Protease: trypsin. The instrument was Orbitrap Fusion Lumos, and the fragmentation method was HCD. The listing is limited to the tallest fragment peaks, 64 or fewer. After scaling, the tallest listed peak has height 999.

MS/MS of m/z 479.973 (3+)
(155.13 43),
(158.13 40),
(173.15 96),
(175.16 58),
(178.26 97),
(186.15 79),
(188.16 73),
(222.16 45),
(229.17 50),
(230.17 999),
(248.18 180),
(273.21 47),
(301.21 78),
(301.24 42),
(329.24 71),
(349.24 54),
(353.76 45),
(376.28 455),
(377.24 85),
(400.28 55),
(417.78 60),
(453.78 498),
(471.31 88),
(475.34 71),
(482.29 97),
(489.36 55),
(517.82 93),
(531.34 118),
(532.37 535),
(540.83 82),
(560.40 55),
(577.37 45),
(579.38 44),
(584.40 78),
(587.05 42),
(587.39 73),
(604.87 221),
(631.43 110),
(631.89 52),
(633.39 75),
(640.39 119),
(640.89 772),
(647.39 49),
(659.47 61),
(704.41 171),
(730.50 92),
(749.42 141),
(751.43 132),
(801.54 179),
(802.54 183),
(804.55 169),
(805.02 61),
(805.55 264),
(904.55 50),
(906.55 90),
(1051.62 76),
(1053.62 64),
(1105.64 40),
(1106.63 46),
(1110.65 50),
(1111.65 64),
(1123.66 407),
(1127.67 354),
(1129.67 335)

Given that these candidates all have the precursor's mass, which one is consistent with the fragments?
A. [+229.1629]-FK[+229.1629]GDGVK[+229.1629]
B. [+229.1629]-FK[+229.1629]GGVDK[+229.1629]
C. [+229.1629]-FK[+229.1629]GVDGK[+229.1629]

Selected: A, [+229.1629]-FK[+229.1629]GDGVK[+229.1629].

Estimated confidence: high
Fragment annotation:
m/z 230.17: intact tag
m/z 349.24: a1
m/z 376.28: y1
m/z 377.24: b1
m/z 453.78: b4^2
m/z 475.34: y2
m/z 482.29: b5^2
m/z 531.34: y6^2
m/z 532.37: y3
m/z 647.39: y4
m/z 704.41: y5
m/z 906.55: b4